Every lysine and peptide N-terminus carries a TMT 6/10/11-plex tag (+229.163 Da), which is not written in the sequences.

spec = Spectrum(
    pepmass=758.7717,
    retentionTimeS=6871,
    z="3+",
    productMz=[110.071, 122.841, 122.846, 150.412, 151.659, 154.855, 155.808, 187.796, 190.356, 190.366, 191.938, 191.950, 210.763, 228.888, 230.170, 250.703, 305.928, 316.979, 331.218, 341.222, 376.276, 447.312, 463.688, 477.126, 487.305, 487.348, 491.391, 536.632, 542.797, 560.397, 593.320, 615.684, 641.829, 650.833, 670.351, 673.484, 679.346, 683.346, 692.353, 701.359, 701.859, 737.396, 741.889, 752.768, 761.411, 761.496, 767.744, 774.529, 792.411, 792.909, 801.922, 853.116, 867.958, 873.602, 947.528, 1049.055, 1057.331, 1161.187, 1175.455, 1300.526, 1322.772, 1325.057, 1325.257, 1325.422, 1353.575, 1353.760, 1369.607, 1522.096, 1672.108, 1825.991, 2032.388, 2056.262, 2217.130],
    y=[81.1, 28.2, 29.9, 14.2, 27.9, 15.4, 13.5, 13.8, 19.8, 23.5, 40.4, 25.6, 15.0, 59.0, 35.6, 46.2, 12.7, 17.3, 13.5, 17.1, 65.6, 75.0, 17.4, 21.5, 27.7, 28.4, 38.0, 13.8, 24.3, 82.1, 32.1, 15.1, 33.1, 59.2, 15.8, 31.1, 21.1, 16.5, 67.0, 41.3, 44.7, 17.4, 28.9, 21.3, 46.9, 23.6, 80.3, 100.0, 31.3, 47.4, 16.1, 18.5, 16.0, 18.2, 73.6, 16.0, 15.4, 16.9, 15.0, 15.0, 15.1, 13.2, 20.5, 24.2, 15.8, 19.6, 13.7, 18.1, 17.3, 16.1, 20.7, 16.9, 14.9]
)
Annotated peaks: y1 at 376.276; y2 at 447.312; y3 at 560.397; y4 at 673.484; y5 at 774.529; y6 at 873.602; b1 at 331.218; b7 at 947.528; b8²⁺ at 542.797; b9²⁺ at 593.320; b10²⁺ at 650.833; b11²⁺ at 701.359; b10-H2O²⁺ at 641.829; b11-H2O²⁺ at 692.353; b12-H2O²⁺ at 741.889; b13-H2O²⁺ at 792.411; b13-NH3²⁺ at 792.909; precursor-H2O³⁺ at 752.768; immonium H at 110.071; tag ion at 230.170; b11²⁺ 13C at 701.859
Candidates: {"TISSITN[Deamidated]HTDTVTILAK": "probable"}
PTMs: deamidation on N7; Molecular formula: C94[13C]8H174N22[15N]2O33; Calculated mass: 2273.2884 Da; Precursor error: +2.1 ppm; Stretches of unproven order: I2-N7

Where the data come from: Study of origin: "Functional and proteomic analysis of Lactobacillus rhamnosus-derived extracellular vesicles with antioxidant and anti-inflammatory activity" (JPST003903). In terms of species, the sample is from Lacticaseibacillus rhamnosus. Sample conditions: strain: BS-Pro-8 (KCTC 15876BP); material: bacterial vesicles (extracellular vesicles and cell-derived vesicles, pooled); method: TMT 6-plex, nano-LC C18, Orbitrap Exploris 480; tmt channels: extracellular vesicles and cell-derived vesicles. Proteins were subjected to digestion with trypsin. Fragment ions were generated by HCD.